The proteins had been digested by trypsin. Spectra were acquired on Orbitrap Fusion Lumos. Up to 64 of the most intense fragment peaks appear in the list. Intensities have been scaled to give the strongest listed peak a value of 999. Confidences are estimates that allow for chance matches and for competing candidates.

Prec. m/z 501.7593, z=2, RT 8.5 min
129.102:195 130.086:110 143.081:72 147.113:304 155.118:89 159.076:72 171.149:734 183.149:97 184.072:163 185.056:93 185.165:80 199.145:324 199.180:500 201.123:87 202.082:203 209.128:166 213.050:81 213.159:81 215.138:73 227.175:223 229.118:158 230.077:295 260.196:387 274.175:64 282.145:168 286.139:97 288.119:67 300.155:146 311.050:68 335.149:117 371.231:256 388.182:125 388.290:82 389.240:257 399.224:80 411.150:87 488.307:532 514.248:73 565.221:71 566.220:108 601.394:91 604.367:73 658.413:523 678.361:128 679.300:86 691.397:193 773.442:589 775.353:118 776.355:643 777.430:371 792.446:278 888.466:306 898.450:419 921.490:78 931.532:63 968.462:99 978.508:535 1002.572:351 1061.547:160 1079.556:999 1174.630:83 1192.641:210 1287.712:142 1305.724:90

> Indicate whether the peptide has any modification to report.
Nope.

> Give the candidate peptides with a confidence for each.
NDDGLVEIK (0.99)

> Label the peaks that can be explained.
- y(1)-H2O, 129.102
- y(1)-NH3, 130.086
- y(1), 147.113
- a(2), 202.082
- b(2)-NH3, 213.050
- b(2), 230.077
- y(2), 260.196
- internal DGL, 286.139
- y(3)-H2O, 371.231
- y(3), 389.240
- internal GLVE, 399.224
- y(4), 488.307
- y(5), 601.394
- y(6), 658.413
- y(7), 773.442
- y(8), 888.466

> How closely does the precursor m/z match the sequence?
The deviation from the calculated m/z of 501.7587 is +1.1 ppm.

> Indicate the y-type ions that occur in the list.
y1, y2, y3, y4, y5, y6, y7 and y8.